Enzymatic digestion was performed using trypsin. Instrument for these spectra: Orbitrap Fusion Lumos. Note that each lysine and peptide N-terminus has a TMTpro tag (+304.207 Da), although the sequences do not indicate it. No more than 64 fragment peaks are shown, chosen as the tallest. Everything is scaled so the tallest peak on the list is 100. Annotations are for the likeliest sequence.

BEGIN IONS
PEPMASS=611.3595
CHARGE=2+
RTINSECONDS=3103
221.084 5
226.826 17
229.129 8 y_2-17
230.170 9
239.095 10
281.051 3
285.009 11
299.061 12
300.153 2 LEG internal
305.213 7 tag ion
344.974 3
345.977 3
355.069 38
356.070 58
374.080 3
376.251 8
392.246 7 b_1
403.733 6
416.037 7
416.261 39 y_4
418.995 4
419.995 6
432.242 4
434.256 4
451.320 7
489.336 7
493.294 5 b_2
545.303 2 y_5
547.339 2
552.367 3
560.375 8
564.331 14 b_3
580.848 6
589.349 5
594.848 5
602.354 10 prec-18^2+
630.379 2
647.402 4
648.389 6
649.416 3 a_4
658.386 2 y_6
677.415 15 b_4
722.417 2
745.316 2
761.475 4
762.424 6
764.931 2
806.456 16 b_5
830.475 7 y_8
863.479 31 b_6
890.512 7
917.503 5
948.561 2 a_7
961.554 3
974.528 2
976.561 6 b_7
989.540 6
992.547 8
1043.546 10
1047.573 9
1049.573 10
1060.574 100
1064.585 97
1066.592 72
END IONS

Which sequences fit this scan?
- STALEGIAR (confident, 99%)

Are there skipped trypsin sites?
Count: 0.

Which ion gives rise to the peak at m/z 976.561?
m/z 976.561: b_7, the first 7 residues (STALEGI), charge 1+.

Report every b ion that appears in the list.
b1, b2, b3, b4, b5, b6 and b7.